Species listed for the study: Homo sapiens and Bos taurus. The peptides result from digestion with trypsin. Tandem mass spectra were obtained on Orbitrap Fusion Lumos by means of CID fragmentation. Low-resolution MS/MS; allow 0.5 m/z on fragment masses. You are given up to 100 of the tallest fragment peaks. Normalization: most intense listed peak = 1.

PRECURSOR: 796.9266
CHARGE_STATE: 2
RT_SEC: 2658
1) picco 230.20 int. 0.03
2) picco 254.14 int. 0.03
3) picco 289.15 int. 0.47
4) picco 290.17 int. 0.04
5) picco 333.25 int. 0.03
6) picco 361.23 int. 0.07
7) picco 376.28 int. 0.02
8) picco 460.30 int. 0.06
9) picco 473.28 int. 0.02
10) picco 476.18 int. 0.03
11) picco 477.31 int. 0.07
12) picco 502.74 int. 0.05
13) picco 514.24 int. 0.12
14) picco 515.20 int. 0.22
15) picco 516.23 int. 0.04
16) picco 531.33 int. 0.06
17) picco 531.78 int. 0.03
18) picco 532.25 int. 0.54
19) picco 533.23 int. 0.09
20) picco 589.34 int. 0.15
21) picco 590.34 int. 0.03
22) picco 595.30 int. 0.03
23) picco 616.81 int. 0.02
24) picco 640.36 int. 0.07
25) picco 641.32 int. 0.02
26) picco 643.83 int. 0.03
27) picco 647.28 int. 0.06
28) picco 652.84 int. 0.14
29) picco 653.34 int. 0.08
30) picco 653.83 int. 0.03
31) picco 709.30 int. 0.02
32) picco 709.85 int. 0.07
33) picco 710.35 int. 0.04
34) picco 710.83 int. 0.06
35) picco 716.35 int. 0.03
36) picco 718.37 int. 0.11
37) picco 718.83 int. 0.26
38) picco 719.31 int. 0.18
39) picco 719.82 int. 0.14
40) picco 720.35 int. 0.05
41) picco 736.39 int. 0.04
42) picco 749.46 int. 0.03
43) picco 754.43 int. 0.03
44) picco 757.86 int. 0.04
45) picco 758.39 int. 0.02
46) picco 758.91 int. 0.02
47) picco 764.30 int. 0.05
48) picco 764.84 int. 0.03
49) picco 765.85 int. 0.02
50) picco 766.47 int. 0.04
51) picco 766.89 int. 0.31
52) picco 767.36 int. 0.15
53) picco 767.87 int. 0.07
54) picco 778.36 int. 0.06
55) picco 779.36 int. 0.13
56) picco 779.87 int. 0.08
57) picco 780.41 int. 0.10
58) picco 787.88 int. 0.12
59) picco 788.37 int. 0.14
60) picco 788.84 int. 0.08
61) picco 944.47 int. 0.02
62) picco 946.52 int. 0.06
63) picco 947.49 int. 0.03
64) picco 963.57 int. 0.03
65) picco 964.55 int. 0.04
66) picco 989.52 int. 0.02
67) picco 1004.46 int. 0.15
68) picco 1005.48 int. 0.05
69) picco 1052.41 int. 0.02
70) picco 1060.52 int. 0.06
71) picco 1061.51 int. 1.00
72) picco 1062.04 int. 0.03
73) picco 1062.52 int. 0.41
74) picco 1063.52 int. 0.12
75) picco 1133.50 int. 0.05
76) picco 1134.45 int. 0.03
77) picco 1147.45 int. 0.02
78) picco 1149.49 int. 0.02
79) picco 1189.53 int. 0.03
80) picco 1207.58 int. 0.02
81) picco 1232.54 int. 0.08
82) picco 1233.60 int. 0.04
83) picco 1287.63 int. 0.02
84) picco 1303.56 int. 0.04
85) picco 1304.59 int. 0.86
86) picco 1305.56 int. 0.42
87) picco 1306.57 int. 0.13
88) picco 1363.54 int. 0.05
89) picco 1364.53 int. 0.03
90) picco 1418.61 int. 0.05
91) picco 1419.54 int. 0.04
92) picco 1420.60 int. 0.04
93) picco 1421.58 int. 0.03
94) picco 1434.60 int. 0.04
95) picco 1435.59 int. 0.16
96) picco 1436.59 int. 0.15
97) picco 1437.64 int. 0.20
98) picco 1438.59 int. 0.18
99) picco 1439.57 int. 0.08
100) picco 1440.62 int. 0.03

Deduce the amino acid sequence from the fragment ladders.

Converting the precursor at m/z 796.9266 (2+) to neutral mass gives 1591.839 Da.

y series, read from the C-terminus, starting from water plus a proton (19.018):
y 289.15: +270.13 = a gap that may be N + R (this step gives no order)
y 532.25: +243.10 = a gap that may be D + Q, or E + N, or G + W, or R + S (this step gives no order)
y 647.28: +115.03 = D
y 1004.46: +357.18 = K(+229.16)
y 1133.50: +129.04 = E
y 1232.54: +99.04 = V
Last y -> MH+ (whole peptide): 360.31 = M with the terminal +229.16

b ladder (N-terminus first), start = proton (1.007):
b1 361.23: +360.22 = M with the terminal +229.16
b2 460.30: +99.07 = V
b3 589.34: +129.04 = E
b4 946.52: +357.18 = K(+229.16)
b5 1061.51: +114.99 = D
b6 1189.53: +128.02 = Q
b7 1304.59: +115.06 = D
b 1418.61: +114.02 = possibly N, or G + G
Last b -> MH+ - H2O (whole peptide): 156.23 = R

These steps get as far as [TMT6plex]-MVEK[TMT6plex]DQD<gap 114.02>R, leaving the gaps open.

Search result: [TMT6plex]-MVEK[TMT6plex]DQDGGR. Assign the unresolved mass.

114.02: GG, 114.043 by calculation
Calculated mass 1591.839 Da; observed 1591.839 Da.

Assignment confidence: near certain
Interpreted peaks:
| m/z | ion |
|---|---|
| 1061.51 | b5 |
| 1304.59 | b7 |
| 532.25 | y5 |
| 289.15 | y3 |
| 1305.56 | b7 M+1 |
| 515.20 | y5-NH3 |
| 589.34 | b3 |
| 1004.46 | y7 |
| 652.84 | b7²⁺ |
| 514.24 | y5-H2O |
| 787.88 | p-H2O²⁺ |
| 533.23 | y5 M+1 |
| 1232.54 | y9 |
| 361.23 | b1 |
| 946.52 | b4 |
| 460.30 | b2 |
| 647.28 | y6 |
| 1418.61 | b9 |
| 502.74 | y7²⁺ |
| 1133.50 | y8 |
| 1005.48 | y7 M+1 |
| 1419.54 | b9 M+1 |
| 516.23 | y5-NH3 M+1 |
| 1233.60 | y9 M+1 |
| 590.34 | b3 M+1 |
| 1189.53 | b6 |
| 1134.45 | y8 M+1 |
| 333.25 | a1 |
| 947.49 | b4 M+1 |
| 616.81 | y9²⁺ |
| 1287.63 | b7-NH3 |